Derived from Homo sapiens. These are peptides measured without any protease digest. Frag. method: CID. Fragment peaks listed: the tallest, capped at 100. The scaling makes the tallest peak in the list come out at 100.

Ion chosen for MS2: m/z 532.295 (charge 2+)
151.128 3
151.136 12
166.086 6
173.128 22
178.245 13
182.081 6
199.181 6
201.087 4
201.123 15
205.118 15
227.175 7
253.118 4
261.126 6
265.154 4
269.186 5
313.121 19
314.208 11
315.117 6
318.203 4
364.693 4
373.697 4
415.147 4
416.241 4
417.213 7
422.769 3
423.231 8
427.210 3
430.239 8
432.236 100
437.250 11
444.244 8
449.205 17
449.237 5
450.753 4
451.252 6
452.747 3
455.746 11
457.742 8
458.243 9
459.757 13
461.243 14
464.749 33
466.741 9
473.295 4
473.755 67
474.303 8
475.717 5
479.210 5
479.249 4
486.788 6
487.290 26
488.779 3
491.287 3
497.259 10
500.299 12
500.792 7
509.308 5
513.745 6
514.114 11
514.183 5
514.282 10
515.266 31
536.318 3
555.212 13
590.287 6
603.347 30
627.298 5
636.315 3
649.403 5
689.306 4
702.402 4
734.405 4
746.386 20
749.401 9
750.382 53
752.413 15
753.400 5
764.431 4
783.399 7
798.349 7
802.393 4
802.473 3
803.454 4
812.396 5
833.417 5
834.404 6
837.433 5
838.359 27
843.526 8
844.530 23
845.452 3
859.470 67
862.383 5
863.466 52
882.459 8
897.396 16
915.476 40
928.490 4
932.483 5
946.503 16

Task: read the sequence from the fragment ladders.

The precursor at m/z 532.295, charge 2+, has a neutral mass of 1062.575 Da.

y series (read from the C-terminus; start 19.018, water plus a proton):
y2 205.118: +186.100 = a gap (could be S + V, in either order)
y3 318.203: +113.085 = L/I
y4 474.303: +156.100 = R
y5 603.347: +129.044 = E
y6 750.382: +147.035 = M(+15.99)
y7 863.466: +113.084 = L/I
From the last y ion to the whole peptide (MH+): 200.12 = a gap (could be L/I + S, or T + V, in either order)

b ladder, starting at 1.007 for a proton, read from the N-terminus:
b2 201.123: +200.116 = a gap (could be L/I + S, or T + V, in either order)
b3 314.208: +113.085 = L/I
b4 461.243: +147.035 = M(+15.99)
b5 590.287: +129.044 = E
b6 746.386: +156.099 = R
b7 859.470: +113.084 = L/I
b8 946.503: +87.033 = S
Final b -> MH+ less water: 99.07 = V

That gives <200.116>LM[Oxidation]ERLSV; these steps do not settle the rest. Leu and Ile weigh the same, so both are written L.

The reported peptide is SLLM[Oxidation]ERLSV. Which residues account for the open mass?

200.116: SL, 200.116 by calculation
Its calculated mass is 1062.574 Da, and the precursor gives 1062.575.

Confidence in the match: 99%
Identified fragments: y2 = 205.118; y3 = 318.203; y4 = 474.303; y5 = 603.347; y6 = 750.382; y7 = 863.466; y7++ = 432.236; y8++ = 488.779; b2 = 201.123; b3 = 314.208; b4 = 461.243; b5 = 590.287; b6 = 746.386; b6++ = 373.697; b7 = 859.470; b7++ = 430.239; b8 = 946.503; b8++ = 473.755; y7-H2O = 845.452; y7-H2O++ = 423.231; b6-H2O++ = 364.693; b8-H2O = 928.490; b8-H2O++ = 464.749; a2 = 173.128; precursor-CH4SO++ = 500.299; internal LL-CO = 199.181; internal LL = 227.175; internal LM[Oxidation] = 261.126